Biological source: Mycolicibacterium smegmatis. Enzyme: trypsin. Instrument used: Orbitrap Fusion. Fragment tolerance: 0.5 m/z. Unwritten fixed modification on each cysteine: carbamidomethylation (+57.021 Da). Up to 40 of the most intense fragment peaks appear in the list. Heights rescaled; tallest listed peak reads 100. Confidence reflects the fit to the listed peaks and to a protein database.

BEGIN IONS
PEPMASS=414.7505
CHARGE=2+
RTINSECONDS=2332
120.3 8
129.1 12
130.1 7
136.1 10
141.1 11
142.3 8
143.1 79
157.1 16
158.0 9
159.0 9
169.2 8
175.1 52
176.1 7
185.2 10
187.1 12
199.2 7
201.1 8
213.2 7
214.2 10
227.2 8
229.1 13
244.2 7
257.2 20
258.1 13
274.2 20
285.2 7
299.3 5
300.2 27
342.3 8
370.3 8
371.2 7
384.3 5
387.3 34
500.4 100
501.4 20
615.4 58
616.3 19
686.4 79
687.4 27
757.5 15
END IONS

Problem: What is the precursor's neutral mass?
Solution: In daltons, 827.486, from (m/z − 1.00728) × 2.

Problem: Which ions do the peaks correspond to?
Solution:
175.1 y1
274.2 y2
387.3 y3
500.4 y4
615.4 y5
686.4 y6
757.5 y7
143.1 b2
214.2 b3
157.1 y1-H2O
257.2 y2-NH3
299.3 y5-H2O^2
370.3 y3-NH3 or y7-H2O^2
501.4 y4 isotope
616.3 y5 isotope
687.4 y6 isotope

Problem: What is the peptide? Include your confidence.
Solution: AAADLLVR
Est. probability: 99%

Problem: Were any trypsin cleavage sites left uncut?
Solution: There are none.